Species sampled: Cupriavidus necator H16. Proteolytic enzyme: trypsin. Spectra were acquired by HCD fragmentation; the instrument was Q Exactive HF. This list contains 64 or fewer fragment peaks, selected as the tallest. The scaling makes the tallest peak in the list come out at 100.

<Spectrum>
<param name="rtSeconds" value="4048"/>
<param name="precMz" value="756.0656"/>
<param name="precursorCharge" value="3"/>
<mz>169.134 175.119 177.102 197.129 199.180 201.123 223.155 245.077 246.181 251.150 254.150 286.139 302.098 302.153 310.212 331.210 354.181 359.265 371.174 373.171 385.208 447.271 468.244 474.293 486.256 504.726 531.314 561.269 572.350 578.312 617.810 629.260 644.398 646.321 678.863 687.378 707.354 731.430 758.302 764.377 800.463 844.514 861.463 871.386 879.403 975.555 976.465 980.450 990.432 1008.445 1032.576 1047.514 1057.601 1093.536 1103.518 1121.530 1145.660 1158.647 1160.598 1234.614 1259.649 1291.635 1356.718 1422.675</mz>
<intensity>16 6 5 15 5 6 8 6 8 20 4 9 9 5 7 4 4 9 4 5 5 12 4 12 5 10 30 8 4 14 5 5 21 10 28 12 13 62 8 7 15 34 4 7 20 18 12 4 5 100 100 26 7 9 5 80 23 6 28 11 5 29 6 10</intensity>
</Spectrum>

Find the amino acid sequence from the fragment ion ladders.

The precursor's neutral mass is 2265.175 Da, given m/z 756.0656 and charge 3+.

The y series goes from the C-terminus, and its starting value is water plus a proton (19.018):
y2 246.181: +227.163 = a gap that may be K + V (this step gives no order)
y3 359.265: +113.084 = L/I
y4 474.293: +115.028 = D
y5 531.314: +57.021 = G
y6 644.398: +113.084 = L/I
y7 731.430: +87.032 = S
y8 844.514: +113.084 = L/I
y9 975.555: +131.041 = M
y10 1032.576: +57.021 = G
y11 1145.660: +113.084 = L/I
How far from the last y ion to MH+? 1120.52 = a gap of unknown composition

b series, read from the N-terminus, beginning at a proton (1.007):
b2 251.150: +250.143 = a gap that may be H + L/I (this step gives no order)
b4 447.271: +196.121 = a gap that may be P + V (this step gives no order)
b5 578.312: +131.041 = M
b6 707.354: +129.042 = E
b7 764.377: +57.023 = G
b8 879.403: +115.026 = D
b9 1008.445: +129.042 = E
b10 1121.530: +113.085 = L/I
b11 1234.614: +113.084 = L/I
b12 1291.635: +57.021 = G
b13 1422.675: +131.040 = M

These steps get as far as [250.143][196.121]MEGDELLGMLSLGDL[227.163], leaving the gaps open. L is written for L/I.

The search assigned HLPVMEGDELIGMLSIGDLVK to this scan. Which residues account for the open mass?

250.143: HL, 250.143 by calculation
196.121: PV, 196.121 by calculation
227.163: VK, 227.163 by calculation
The whole peptide comes to 2265.175 Da, against 2265.175 measured.

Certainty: 99%
Assigned peaks: 1032.576 is y10 | 1008.445 is b9 | 1121.530 is b10 | 731.430 is y7 | 844.514 is y8 | 531.314 is y5 | 1291.635 is b12 | 1145.660 is y11 | 644.398 is y6 | 879.403 is b8 | 251.150 is b2 | 975.555 is y9 | 169.134 is int. PV-CO | 197.129 is int. PV | 578.312 is b5 | 707.354 is b6 | 447.271 is b4 | 474.293 is y4 | 1234.614 is b11 | 504.726 is b9²⁺ | 1422.675 is b13 | 646.321 is b12²⁺ | 286.139 is int. IGD | 1093.536 is a10 | 359.265 is y3 | 302.098 is int. EGD | 561.269 is b10²⁺ | 223.155 is a2 | 246.181 is y2 | 310.212 is int. LPV | 764.377 is b7 | 201.123 is int. LS | 245.077 is int. DE | 1103.518 is b10-H2O | 373.171 is int. SIGD | 617.810 is b11²⁺ | 302.153 is int. IGM | 990.432 is b9-H2O | 629.260 is int. PVMEGD | 385.208 is int. GDLV | 980.450 is a9 | 354.181 is b6²⁺